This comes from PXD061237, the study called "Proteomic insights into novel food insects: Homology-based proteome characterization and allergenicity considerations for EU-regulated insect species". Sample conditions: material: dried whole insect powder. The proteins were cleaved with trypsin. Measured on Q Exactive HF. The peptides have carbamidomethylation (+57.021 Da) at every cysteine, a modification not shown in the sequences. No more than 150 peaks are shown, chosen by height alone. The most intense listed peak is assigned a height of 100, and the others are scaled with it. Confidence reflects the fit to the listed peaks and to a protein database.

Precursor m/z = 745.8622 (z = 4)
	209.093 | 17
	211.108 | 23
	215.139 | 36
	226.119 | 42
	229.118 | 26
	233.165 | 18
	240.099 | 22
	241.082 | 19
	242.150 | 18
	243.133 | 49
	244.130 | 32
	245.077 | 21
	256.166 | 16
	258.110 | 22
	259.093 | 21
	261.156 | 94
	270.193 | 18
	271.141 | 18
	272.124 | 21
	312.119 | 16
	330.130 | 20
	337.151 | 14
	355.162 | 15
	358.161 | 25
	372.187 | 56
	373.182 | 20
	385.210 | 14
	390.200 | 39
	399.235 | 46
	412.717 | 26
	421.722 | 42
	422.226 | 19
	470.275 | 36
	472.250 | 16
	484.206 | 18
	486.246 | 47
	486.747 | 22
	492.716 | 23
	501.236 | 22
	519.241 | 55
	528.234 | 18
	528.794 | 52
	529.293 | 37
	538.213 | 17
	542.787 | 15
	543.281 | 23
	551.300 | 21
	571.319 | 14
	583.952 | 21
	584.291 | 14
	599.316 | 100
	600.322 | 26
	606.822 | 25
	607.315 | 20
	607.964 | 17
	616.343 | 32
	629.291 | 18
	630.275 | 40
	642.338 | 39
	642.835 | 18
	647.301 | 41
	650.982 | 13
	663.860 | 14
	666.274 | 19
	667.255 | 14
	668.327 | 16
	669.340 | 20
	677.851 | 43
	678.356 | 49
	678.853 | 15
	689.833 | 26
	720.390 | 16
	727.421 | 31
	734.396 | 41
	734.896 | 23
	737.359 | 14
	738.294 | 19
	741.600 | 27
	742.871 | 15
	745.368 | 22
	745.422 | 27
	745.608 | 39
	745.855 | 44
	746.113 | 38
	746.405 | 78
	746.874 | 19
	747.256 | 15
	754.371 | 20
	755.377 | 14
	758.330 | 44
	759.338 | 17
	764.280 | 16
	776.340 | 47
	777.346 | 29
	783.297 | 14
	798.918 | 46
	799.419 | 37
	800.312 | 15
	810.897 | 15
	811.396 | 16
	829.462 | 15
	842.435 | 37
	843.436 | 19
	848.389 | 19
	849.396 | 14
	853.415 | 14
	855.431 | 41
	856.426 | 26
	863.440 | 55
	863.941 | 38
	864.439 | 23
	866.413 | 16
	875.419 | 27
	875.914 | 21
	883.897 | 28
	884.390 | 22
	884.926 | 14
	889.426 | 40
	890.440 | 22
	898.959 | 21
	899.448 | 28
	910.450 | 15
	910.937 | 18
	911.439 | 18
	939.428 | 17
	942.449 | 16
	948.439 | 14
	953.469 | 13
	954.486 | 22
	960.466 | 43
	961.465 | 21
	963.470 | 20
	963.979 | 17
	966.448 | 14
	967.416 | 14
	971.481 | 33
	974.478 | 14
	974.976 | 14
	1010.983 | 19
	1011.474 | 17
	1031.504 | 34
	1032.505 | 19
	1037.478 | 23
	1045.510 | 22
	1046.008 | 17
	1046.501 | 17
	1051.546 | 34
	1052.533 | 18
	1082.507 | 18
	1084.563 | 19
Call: unassigned
Precursor neutral mass: 2979.420 Da